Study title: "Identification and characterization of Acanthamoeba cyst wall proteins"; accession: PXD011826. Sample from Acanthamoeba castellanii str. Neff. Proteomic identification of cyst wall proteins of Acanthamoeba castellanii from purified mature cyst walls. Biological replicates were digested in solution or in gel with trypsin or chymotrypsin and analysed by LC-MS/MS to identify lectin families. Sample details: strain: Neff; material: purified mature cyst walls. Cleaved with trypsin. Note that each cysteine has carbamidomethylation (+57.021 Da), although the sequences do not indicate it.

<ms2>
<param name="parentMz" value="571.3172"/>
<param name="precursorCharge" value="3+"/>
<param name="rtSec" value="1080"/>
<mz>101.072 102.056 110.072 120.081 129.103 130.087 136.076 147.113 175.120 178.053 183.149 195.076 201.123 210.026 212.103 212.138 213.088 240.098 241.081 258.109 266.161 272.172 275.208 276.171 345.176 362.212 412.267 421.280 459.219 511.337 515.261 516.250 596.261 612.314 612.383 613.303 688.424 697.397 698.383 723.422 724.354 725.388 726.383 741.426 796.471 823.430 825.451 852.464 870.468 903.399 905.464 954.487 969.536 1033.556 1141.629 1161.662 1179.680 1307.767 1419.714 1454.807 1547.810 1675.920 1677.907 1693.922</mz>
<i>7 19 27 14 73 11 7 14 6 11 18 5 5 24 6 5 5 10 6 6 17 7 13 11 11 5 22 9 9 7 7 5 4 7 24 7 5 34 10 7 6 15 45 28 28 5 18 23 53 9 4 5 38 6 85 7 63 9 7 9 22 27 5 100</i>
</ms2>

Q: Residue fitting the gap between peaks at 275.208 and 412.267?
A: The interval measures 137.059 and matches histidine (H), residue mass 137.059.

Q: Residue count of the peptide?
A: 14 residues.

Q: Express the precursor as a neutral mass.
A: Result 1710.930 Da; calc: (m/z − 1.00728) × 3.

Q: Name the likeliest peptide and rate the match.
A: QEFKPIVEETVHKK
Confidence: confident, 99%

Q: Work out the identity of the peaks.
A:
* 101.072 = a1
* 102.056 = E immonium
* 110.072 = H immonium
* 120.081 = F immonium
* 129.103 = y1-H2O
* 130.087 = y1-NH3
* 147.113 = y1
* 201.123 = int TV
* 240.098 = b2-H2O
* 241.081 = b2-NH3
* 258.109 = b2
* 266.161 = int HK
* 275.208 = y2
* 276.171 = int FK
* 362.212 = y6-H2O++
* 412.267 = y3
* 511.337 = y4
* 515.261 = b4-H2O
* 516.250 = b4-NH3
* 612.314 = b5-H2O
* 612.383 = y5
* 613.303 = b5-NH3
* 723.422 = y6-H2O
* 726.383 = b6-NH3
* 741.426 = y6
* 825.451 = b7-NH3
* 852.464 = y7-H2O
* 870.468 = y7
* 954.487 = b8-NH3
* 969.536 = y8
* 1161.662 = y10-H2O
* 1179.680 = y10
* 1307.767 = y11
* 1547.810 = b13-H2O

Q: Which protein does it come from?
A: Uncharacterized protein (ACA1_163980, L8GQY1), residues 150 to 163.

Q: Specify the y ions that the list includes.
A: y1, y2, y3, y4, y5, y6, y7, y8, y10 and y11.